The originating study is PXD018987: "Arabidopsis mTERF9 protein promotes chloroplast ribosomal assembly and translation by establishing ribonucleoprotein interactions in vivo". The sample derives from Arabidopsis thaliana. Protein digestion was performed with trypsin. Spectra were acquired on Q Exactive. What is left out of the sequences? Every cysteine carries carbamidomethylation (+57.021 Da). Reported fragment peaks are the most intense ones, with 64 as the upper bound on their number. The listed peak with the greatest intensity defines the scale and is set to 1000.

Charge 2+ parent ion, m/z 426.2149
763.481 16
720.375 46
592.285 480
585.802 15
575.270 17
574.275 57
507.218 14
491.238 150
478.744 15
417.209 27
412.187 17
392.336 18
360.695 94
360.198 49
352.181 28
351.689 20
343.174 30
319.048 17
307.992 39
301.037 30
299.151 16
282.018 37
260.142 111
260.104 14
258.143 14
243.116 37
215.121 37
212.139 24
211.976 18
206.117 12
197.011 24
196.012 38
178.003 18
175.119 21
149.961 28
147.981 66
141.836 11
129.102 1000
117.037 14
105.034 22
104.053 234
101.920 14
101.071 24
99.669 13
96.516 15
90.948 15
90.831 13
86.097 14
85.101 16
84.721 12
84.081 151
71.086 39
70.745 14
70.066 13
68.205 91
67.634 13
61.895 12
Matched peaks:
y5 592.285
imm M 104.053
imm K-NH3 84.081
y4 491.238
b2 260.142
y6++ 360.695
y5-H2O 574.275
y3 360.198
y6 720.375
b2-NH3 243.116
y6-NH3++ 352.181
parent-H2O++ 417.209
imm Q 101.071
y1 175.119
y6-H2O++ 351.689
int. MQ 260.104
Sequence: MKTMQGR (confidence 98%)
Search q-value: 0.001 | Order not fixed by the main ion series: Q5-G6